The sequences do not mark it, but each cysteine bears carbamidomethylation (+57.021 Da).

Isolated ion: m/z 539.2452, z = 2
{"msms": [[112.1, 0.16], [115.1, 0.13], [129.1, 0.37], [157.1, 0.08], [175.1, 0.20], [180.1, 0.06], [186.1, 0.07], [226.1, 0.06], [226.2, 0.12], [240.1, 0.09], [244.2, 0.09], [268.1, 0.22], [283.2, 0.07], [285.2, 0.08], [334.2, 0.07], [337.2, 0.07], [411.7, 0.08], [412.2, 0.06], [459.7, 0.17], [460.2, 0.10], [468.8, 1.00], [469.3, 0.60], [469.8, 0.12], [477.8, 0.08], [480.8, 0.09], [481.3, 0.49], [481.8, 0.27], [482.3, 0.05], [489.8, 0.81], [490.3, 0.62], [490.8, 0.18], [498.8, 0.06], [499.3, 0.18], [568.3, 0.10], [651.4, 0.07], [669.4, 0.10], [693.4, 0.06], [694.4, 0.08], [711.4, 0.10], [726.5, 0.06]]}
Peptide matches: {"VGPGS(+79.97)CPVPK": "secure"}
Modifications: phosphorylation on S5
Mass error: +3.0 ppm
Explained intensity: 22%
Bond coverage: 2 of 9
Residues whose order the peaks leave open: V1-G2, P3-V8, P9-K10
Peak identities:
| m/z | ion |
|---|---|
| 490.3 | precursor-98(2+) |
| 129.1 | a2 |
| 226.2 | a3 or y2-18 |
| 460.2 | b5-18 |
| 669.4 | y6-98 |
| 244.2 | y2 |
| 157.1 | b2 |
| 283.2 | a4 |
| 412.2 | y8-98(2+) |
| 726.5 | y7-98 |

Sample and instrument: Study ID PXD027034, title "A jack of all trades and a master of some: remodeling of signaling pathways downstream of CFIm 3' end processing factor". The sample under study is from Homo sapiens. Sample conditions: material: cultured cells (cell line). These spectra were measured on Q Exactive HF. Fragment tolerance: 0.5 m/z.